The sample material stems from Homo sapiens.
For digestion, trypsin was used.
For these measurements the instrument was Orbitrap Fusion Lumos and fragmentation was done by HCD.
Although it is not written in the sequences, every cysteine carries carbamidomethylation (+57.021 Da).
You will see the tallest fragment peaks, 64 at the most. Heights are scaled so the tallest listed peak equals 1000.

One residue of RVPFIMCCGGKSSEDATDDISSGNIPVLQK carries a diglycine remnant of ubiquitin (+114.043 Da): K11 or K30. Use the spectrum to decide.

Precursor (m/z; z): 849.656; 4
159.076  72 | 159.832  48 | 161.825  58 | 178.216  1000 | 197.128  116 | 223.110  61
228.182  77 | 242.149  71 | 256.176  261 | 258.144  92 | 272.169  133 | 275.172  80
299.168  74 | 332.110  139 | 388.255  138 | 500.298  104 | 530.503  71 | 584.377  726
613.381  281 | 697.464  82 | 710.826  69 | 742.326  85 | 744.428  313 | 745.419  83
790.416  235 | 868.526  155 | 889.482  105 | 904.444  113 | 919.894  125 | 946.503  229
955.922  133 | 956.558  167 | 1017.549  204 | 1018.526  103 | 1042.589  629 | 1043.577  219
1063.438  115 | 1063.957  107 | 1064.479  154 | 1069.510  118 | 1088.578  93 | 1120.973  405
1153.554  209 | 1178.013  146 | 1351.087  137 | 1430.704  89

The ion evidence from y5 at 584.377, y10 at 1042.589 and b19(2+) at 1120.973 matches a modified K11 and not a modification on K30. Modified at K11: RVPFIMCCGGK[+114.0429]SSEDATDDISSGNIPVLQK.

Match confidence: 0.99
Identified fragments: {"y2": 275.172, "y3": 388.255, "y5": 584.377, "y6": 697.464, "y8": 868.526, "y10": 1042.589, "b2": 256.176, "b4": 500.298, "b5": 613.381, "b6": 744.428, "b7": 904.444, "b8": 1064.479, "b11(2+)": 710.826, "b15(2+)": 919.894, "b19(2+)": 1120.973, "y2-NH3": 258.144, "a2": 228.182, "internal-VP": 197.128, "internal-LQ": 242.149, "internal-SED": 332.110}